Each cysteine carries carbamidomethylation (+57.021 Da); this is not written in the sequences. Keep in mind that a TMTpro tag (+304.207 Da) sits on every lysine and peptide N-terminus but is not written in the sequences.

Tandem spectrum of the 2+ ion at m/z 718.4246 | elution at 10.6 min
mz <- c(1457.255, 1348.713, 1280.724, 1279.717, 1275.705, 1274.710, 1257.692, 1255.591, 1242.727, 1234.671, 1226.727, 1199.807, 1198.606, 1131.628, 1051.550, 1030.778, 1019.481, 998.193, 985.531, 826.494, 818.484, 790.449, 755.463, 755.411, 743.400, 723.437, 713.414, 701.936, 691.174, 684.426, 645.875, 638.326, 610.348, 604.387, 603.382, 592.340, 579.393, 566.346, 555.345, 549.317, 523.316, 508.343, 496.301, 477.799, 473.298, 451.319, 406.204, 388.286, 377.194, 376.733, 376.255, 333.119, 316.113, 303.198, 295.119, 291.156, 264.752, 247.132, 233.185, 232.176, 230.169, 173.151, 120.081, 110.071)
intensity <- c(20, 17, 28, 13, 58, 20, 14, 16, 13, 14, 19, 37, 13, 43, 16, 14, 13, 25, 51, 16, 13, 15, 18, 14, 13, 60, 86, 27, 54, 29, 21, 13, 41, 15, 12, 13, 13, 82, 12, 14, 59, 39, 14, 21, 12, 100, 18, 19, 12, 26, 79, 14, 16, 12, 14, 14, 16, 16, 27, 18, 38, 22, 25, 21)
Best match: AFSLFDK
How sure: very high, 99%
PTMs: only the fixed ones | Formula: C56[13C]14H108N10[15N]4O17 | Intensity explained: 37% | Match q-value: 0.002 | Measured neutral mass: 1434.835 Da | Cleavage: one end was not made by the enzyme
Ions assigned: [(451.319, "y1 +K"), (566.346, "y2 +D"), (713.414, "y3 +F"), (826.494, "y4 +L"), (376.255, "b1 +A"), (523.316, "b2 +F"), (610.348, "b3 +S"), (723.437, "b4 +L"), (985.531, "b6 +FD"), (549.317, "y2-NH3"), (592.340, "b3-H2O"), (120.081, "immonium F")]

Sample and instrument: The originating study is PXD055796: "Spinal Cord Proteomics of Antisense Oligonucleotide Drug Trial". The biological material was derived from Homo sapiens. Sample details: run type: fraction series; material: spinal cord tissue; extract: high-pH reversed-phase peptide fraction; fraction: 28. Proteins were proteolysed with trypsin. Setup: Orbitrap Astral, HCD.